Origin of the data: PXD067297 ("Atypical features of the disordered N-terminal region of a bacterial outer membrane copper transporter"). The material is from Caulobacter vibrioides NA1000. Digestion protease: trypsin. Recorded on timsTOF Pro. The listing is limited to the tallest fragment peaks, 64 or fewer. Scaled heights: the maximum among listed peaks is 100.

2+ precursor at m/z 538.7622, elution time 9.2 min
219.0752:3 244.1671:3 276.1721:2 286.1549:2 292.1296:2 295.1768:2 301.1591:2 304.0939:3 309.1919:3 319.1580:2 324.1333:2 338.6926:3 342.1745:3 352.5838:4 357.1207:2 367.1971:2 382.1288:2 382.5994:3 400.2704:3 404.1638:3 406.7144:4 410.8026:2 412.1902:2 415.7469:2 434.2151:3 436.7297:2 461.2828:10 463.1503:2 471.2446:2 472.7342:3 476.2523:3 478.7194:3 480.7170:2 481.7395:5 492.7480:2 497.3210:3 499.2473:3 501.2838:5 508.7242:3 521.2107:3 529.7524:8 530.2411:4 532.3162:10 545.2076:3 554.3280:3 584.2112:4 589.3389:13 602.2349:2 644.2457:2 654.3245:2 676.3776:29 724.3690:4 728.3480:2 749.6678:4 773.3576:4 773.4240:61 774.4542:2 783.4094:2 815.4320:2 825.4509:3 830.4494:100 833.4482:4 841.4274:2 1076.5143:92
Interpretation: DMGPSGAGKTR
Estimated confidence: confident
Modified residues: none
Calculated monoisotopic mass: 1075.5080 Da
Error: +1.7 ppm
Intensity explained: 73%
Precursor neutral mass: 1075.510 Da
Peak labels:
276.1721	y2
461.2828	y4
532.3162	y5
589.3389	y6
295.1768	y6²⁺
676.3776	y7
338.6926	y7²⁺
773.4240	y8
830.4494	y9
304.0939	b3
545.2076	b6
406.7144	y9-H2O²⁺
472.7342	y10-NH3²⁺
529.7524	precursor-H2O²⁺
530.2411	precursor-NH3²⁺
1076.5143	precursor